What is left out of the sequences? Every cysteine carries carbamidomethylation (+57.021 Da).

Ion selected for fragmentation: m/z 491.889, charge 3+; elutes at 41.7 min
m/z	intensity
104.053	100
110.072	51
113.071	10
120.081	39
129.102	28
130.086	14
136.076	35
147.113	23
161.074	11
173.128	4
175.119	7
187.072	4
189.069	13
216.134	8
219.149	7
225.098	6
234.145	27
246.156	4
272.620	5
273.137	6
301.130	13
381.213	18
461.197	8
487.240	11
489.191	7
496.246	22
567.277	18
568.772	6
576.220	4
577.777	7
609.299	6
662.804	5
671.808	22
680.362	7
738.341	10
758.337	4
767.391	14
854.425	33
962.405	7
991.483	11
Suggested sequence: MGMYHSSLGEFSK [confident, 99%]
Modifications: none
Chemical formula: C64H96N16O20S2
Calculated mass: 1472.6428 Da
Cleavages seen: 11 of 12
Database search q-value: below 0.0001
Protein: Tetratricopeptide repeat protein (MXAN_2541, Q1D9B3)
Precursor neutral mass: 1472.645 Da
Order not fixed by the main ion series: G9-E10
Matched peaks: 104.05 imm(M) | 110.07 imm(H) | 120.08 imm(F) | 129.10 y1-H2O | 130.09 y1-NH3 | 136.08 imm(Y) | 147.11 y1 | 161.07 a2 | 187.07 int. GE | 189.07 b2 | 216.13 y2-H2O | 225.10 int. HS | 234.15 y2 | 273.14 int. YH-CO | 301.13 int. YH | 381.21 y3 | 487.24 y9-H2O²⁺ | 489.19 int. GMYH | 496.25 y9²⁺ | 567.28 y5 | 568.77 y10-H2O²⁺ | 577.78 y10²⁺ | 662.80 y12-H2O²⁺ | 671.81 y12²⁺ | 680.36 y6 | 767.39 y7 | 854.43 y8 | 991.48 y9

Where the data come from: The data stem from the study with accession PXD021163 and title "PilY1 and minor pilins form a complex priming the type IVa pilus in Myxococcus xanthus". Organism: Myxococcus xanthus DK 1622. Experimental condition: strain: DK1622 derivative. The protease used was trypsin. Data acquired on Q Exactive.